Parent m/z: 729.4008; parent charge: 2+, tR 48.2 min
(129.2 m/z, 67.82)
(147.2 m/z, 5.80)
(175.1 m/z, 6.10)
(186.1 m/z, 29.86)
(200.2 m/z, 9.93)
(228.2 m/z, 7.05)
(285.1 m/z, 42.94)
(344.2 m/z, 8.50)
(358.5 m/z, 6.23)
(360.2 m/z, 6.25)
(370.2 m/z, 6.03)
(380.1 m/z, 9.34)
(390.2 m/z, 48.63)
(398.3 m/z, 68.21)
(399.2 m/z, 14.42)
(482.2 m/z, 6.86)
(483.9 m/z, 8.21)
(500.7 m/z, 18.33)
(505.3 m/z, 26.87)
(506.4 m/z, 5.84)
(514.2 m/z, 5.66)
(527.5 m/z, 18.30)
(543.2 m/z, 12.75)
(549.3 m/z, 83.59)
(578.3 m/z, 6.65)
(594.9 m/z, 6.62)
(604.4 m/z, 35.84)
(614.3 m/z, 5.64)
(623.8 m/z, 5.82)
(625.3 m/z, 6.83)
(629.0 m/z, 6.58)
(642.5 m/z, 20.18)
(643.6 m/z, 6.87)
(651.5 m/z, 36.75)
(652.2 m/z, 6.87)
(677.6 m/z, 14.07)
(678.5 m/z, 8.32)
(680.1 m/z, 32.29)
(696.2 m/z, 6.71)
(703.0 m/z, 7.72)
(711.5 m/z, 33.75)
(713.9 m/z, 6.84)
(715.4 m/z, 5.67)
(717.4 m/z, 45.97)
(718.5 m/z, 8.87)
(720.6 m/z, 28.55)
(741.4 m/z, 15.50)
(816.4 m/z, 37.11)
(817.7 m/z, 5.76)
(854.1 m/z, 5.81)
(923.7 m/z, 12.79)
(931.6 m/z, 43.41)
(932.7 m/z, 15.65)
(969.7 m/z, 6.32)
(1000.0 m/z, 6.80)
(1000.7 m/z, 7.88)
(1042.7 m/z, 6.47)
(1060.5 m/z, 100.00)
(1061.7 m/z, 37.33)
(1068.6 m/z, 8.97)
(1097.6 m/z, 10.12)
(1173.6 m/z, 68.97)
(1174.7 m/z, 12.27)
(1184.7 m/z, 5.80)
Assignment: VGKIEDVLVDGTGR
ID confidence: 99%
Modified residues: none
Chemical formula: C62H108N18O22
Calculated mass: 1456.7886 Da
Cleavages seen: 11 of 13
Measured neutral mass: 1456.787 Da
Order not fixed by the main ion series: G11-G13
Peak assignments: 129.2 = a2; 175.1 = y1; 285.1 = b3; 370.2 = a4; 380.1 = b4-H2O; 390.2 = y4; 398.3 = b4; 399.2 = b4 13C; 505.3 = y5; 506.4 = y5 13C; 527.5 = b5; 604.4 = y6; 614.3 = a6; 625.3 = b6-NH3; 651.5 = y12++; 680.1 = y13++; 717.4 = y7; 718.5 = y7 13C; 720.6 = precursor-H2O++; 741.4 = b7; 816.4 = y8; 931.6 = y9; 932.7 = y9 13C; 1042.7 = y10-H2O; 1060.5 = y10; 1061.7 = y10 13C; 1068.6 = b10; 1097.6 = a11; 1173.6 = y11; 1174.7 = y11 13C

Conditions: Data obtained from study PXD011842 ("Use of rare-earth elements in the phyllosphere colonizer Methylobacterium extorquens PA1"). Sample origin: Methylorubrum extorquens PA1. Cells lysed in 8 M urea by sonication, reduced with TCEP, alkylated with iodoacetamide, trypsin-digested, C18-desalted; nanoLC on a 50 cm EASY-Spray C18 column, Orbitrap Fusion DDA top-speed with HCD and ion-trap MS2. Conditions of this sample: strain: PA1; material: bacterial cells; setting: in planta (Arabidopsis thaliana phyllosphere). Proteolytic enzyme: trypsin. The fragmentation method was HCD, and the measurements were made on Orbitrap Fusion. Expect fragment mass errors of up to 0.5 m/z.